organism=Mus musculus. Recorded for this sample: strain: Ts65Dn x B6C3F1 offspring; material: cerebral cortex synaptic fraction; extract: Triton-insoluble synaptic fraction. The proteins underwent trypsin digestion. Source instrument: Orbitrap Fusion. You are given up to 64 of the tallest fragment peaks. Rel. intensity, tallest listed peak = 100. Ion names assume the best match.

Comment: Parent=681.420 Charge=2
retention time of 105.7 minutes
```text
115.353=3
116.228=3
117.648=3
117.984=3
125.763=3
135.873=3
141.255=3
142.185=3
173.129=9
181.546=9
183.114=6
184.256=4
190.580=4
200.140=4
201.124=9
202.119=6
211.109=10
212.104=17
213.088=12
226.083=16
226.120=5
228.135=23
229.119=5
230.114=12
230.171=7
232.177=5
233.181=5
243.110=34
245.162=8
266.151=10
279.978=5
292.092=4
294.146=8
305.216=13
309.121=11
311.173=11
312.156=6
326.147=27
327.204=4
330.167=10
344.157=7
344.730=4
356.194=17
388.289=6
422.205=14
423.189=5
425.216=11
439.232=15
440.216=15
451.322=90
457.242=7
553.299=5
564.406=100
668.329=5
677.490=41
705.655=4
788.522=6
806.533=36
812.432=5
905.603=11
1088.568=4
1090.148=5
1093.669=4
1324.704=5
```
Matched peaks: 173.129 (internal TV-CO); 183.114 (internal TV-H2O); 200.140 (a2); 201.124 (internal TV); 202.119 (internal QT-CO); 211.109 (b2-NH3); 212.104 (internal QT-H2O); 228.135 (b2); 229.119 (internal VE); 230.114 (internal QT); 243.110 (internal NQ); 305.216 (whole tag); 312.156 (internal TVE-H2O); 326.147 (internal NQT-H2O); 330.167 (internal TVE); 344.157 (internal NQT); 356.194 (b3); 439.232 (b4-H2O); 440.216 (b4-NH3); 451.322 (y1); 457.242 (b4); 564.406 (y2); 668.329 (b6-NH3); 677.490 (y3); 788.522 (y4-H2O); 806.533 (y4); 905.603 (y5)
ID: INQTVEILK[+304.2071] (99%)
Chemical formula: C55[13C]7H109N13[15N]2O18; Cleavages seen: 7 of 8; Measured neutral mass: 1360.825 Da; Stretches of unproven order: I1-N2